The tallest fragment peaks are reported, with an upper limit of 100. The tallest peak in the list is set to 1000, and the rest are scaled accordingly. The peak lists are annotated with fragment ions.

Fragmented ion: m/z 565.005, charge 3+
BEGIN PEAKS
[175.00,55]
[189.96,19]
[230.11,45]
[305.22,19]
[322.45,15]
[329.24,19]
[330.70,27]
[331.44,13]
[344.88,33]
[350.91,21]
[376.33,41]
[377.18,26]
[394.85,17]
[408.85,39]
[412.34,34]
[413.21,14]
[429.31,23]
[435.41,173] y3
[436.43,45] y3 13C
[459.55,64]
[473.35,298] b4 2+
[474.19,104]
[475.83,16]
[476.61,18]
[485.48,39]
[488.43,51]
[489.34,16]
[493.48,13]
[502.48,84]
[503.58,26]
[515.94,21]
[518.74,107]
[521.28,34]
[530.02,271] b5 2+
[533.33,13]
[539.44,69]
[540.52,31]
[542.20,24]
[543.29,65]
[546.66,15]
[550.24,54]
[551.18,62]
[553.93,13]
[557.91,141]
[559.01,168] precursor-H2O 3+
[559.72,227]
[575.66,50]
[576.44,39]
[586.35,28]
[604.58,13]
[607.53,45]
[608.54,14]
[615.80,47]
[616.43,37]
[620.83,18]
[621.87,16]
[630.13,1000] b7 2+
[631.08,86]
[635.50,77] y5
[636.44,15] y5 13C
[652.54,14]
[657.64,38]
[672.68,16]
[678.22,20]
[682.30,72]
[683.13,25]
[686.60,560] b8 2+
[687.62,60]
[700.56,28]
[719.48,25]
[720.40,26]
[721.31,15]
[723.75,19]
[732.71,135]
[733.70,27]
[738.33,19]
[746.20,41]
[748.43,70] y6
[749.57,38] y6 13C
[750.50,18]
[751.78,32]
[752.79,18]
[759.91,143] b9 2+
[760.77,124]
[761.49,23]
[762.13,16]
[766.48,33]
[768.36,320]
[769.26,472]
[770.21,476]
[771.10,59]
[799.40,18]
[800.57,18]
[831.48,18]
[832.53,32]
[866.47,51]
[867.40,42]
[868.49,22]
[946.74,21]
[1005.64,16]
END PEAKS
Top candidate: [TMT6plex]-TK[TMT6plex]QEIAEIFR
Confidence: near certain, 99%
Bonds covered: 5 of 9 | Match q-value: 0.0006 | From protein: EF-hand domain family, member B (EFHB, A0A671WFA6) | Position in protein: 538-547 | Taxon: Sparus aurata | Measured neutral mass: 1691.993 Da

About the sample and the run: This one is from Sparus aurata. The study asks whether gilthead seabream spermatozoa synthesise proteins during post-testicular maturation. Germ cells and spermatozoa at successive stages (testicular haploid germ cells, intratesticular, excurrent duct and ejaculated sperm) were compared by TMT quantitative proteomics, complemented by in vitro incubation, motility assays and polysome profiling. Digestion of the proteins employed trypsin. Fragmentation | CID. Fragments were measured at unit resolution, so match them within 0.5 m/z.